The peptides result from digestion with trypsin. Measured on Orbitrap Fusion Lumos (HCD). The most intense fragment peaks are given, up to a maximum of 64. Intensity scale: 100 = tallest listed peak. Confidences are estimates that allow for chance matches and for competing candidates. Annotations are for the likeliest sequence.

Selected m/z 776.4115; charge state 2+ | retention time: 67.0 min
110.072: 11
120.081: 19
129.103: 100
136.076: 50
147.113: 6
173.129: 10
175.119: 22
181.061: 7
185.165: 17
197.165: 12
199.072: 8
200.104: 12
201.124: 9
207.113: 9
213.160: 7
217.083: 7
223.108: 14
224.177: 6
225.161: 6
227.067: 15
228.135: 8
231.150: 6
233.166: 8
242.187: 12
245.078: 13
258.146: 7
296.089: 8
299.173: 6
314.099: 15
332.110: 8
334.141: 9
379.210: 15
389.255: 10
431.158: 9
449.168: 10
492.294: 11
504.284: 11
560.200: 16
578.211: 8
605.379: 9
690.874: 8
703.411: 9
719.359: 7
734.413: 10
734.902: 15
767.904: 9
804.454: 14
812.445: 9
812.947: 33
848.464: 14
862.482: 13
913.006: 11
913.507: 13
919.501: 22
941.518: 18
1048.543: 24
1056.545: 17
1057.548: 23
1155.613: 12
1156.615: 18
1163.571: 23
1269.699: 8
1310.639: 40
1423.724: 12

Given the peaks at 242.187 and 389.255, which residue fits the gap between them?
For a gap of 147.068, the match is phenylalanine (F), with residue mass 147.068.

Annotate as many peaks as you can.
y1 +R 175.119, y3 +GF 379.210, y4 +L 492.294, y5 +I 605.379, y7 +NE 848.464, y8 +A 919.501, y9 +E 1048.543, y10 +D 1163.571, y11 +F 1310.639, y12 +L 1423.724, b2 +KL 242.187, b3 +F 389.255, b4 +D 504.284, b2-H2O 224.177, b2-NH3 225.161, b10-H2O 1155.613, precursor-NH3(2+) 767.904, immonium F 120.081

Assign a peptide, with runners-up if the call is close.
KLFDEANEILGFR (prob. 99%)

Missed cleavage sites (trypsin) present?
Missed cleavage count: 1; located after K1.

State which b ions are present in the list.
b2, b3 and b4.

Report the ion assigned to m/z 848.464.
The signal at m/z 848.464 corresponds to y7, namely the last 7 residues (NEILGFR), charge 1+.

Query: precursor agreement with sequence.
Referenced to the computed m/z of 776.4119, the error is -0.5 ppm.